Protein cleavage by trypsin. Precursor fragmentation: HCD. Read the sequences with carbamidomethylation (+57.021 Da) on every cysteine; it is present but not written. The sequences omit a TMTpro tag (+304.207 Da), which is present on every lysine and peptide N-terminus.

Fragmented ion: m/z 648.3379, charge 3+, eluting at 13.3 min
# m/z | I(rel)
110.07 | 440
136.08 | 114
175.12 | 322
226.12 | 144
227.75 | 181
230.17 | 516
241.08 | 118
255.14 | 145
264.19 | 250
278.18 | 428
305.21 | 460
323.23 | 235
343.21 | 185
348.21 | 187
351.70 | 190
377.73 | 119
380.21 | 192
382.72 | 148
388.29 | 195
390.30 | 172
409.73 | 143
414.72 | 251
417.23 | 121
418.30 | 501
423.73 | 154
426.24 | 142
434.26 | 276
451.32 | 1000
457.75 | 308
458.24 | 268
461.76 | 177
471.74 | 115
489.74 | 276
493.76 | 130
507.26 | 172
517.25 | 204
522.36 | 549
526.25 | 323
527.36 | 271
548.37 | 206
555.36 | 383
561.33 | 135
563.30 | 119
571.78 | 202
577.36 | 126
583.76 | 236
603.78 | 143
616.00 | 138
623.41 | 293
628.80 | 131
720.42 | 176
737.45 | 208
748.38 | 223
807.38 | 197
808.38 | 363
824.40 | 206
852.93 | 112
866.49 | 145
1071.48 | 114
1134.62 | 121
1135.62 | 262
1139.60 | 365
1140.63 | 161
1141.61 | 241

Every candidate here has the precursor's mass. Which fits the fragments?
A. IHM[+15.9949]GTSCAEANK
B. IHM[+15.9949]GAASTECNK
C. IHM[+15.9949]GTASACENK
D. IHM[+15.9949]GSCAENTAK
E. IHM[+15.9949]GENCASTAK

D, i.e. IHM[+15.9949]GSCAENTAK. Matched b and y ions: 6 for A, 6 for B, 6 for C, 12 for D and 8 for E.

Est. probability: 99%
Peak assignments: [(451.32, "y(1) +K"), (522.36, "y(2) +A"), (623.41, "y(3) +T"), (737.45, "y(4) +N"), (866.49, "y(5) +E"), (418.30, "b(1) +I"), (555.36, "b(2) +H"), (278.18, "b(2)^2+"), (351.70, "b(3)^2+ +M[+15.9949]"), (380.21, "b(4)^2+ +G"), (423.73, "b(5)^2+ +S"), (603.78, "b(8)^2+ +CAE"), (720.42, "y(4)-NH3"), (414.72, "b(5)-H2O^2+"), (390.30, "a(1)"), (527.36, "a(2)"), (110.07, "imm. H"), (305.21, "intact tag")]